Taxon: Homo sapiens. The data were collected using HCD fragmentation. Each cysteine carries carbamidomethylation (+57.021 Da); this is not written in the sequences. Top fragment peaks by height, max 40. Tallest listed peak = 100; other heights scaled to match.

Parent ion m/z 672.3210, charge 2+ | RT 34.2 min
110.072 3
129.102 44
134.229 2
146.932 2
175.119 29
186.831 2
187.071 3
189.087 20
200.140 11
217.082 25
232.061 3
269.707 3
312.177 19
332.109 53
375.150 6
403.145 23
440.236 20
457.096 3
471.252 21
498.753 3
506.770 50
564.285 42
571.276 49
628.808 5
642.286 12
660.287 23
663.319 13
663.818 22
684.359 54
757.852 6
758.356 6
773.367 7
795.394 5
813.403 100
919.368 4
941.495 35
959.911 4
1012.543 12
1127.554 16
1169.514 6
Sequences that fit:
* SEDAKEIMQHR | 99%
Modifications: none
Explained intensity: 85%
Backbone bonds with an ion: 10 of 10
Source protein: RAC-alpha serine/threonine-protein kinase (AKT1, P31749)
Location: 396-406
Organism: Homo sapiens
Observed mass: 1342.627 Da
Fragment assignments: y1 +R at 175.119 | y2 +H at 312.177 | y3 +Q at 440.236 | y4 +M at 571.276 | y5 +I at 684.359 | y6 +E at 813.403 | y7 +K at 941.495 | y7^2 at 471.252 | y8 +A at 1012.543 | y8^2 at 506.770 | y9 +D at 1127.554 | y9^2 at 564.285 | y10^2 +E at 628.808 | b2 +SE at 217.082 | b3 +D at 332.109 | b4 +A at 403.145 | b6 +KE at 660.287 | b7 +I at 773.367 | b10 +MQH at 1169.514 | y6-18 at 795.394 | a2 at 189.087 | a4 at 375.150 | precursor-18^2 at 663.319 | internal-DA at 187.071 | internal-AK at 200.140 | immonium H at 110.072